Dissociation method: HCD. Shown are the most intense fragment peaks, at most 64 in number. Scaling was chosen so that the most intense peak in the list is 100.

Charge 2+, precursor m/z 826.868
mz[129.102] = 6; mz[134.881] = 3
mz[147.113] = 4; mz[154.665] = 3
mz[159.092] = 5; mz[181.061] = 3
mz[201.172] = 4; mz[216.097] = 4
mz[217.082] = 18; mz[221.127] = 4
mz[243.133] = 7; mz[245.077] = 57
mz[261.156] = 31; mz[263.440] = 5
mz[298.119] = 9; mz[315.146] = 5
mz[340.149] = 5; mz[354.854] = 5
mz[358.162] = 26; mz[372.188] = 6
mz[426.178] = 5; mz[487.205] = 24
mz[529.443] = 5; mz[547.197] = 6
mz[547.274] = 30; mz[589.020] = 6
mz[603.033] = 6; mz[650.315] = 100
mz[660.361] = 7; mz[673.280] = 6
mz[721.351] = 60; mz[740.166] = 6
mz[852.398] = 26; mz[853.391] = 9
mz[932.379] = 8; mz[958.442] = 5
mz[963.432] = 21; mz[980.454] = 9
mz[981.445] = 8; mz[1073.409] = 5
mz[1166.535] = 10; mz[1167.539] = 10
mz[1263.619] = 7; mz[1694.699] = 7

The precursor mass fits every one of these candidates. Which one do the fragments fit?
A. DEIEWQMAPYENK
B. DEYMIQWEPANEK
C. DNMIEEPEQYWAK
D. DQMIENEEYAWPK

A, which is DEIEWQMAPYENK. Compare the matched b and y ions: 12 for A, 2 for B, 1 for C and 1 for D.

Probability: 99%
Annotated peaks: 129.102 (y1-H2O) | 147.113 (y1) | 159.092 (immonium W) | 217.082 (a2) | 243.133 (int(EI)) | 245.077 (b2) | 261.156 (y2) | 315.146 (int(WQ)) | 340.149 (b3-H2O) | 358.162 (b3) | 372.188 (y3-H2O) | 487.205 (b4) | 650.315 (y5) | 673.280 (b5) | 721.351 (y6) | 852.398 (y7) | 932.379 (b7) | 963.432 (y8-NH3) | 980.454 (y8) | 1166.535 (y9) | 1167.539 (y9 M+1)